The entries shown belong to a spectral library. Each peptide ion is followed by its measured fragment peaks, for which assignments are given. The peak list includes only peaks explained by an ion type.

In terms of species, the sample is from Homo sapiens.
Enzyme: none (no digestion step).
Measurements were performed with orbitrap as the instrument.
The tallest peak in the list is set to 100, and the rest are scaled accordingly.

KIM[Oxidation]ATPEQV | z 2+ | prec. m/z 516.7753
72.081 50 Imm-V
74.061 7 Imm-T
84.045 53 Imm-E-H2O
84.082 49 Imm-K-NH3
86.097 100 Imm-L/I
101.072 60 Imm-Q
102.056 14 Imm-E
118.087 35 y1
228.135 57 y2-H2O
229.119 47 y2-NH3
246.146 24 y2
272.152 14 b5-H2O++
281.158 9 b5++
320.128 12 int M[Oxidation]AT
320.679 14 b6-H2O++
355.162 30 int PEQ
358.163 8 y3-NH3
389.222 9 b3
394.203 10 b7++
433.216 8 int IM[Oxidation]AT
460.261 9 b4
497.309 18 b5-CH4SO
533.314 21 a5
543.297 58 b5-H2O
561.308 95 b5
723.407 22 b7-CH4SO
769.389 13 b7-H2O
787.403 47 b7
Certainty: confident

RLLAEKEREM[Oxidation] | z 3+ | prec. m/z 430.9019
102.056 27 Imm-E
166.054 8 y1
270.191 16 b2
346.157 6 y5-NH3++
354.671 9 y5++
355.284 13 a3
383.277 32 b3
387.200 8 y3-CH4SO
409.568 65 p-CH4SO+++
426.322 22 a4
451.199 10 y3
454.315 50 b4
516.243 31 y4-CH4SO
555.366 24 a5
562.228 10 y4-H2O
563.328 6 b9++
580.240 43 y4
583.362 39 b5
644.341 11 y5-CH4SO
708.328 18 y5
711.445 5 b6
773.379 9 y6-CH4SO
837.388 5 y6
1125.635 17 b9
1290.681 100 p
Certainty: confident

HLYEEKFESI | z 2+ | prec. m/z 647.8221
110.072 96 Imm-H
120.082 40 Imm-F
132.102 13 y1
136.076 29 Imm-Y
201.124 7 y2-H2O
219.134 18 y2
223.156 98 a2
240.135 18 int EK-H2O
249.124 7 int FE-CO
251.151 100 b2
258.145 7 int EK
277.120 10 int FE
293.115 8 int YE
364.153 5 int FES
396.205 22 b3-H2O
405.214 6 int EKF
414.214 9 b3
422.158 10 int YEE
465.230 16 b7-H2O++
535.244 6 int LYEE
538.757 14 b8++
543.262 10 b4
550.252 6 int YEEK
582.275 8 b9++
623.343 8 y5
638.816 5 p-H2O++
672.299 25 b5
752.384 7 y6
800.399 12 b6
881.428 6 y7
929.456 15 b7-H2O
1044.494 29 y8
1076.508 8 b8
1157.573 7 y9
Certainty: confident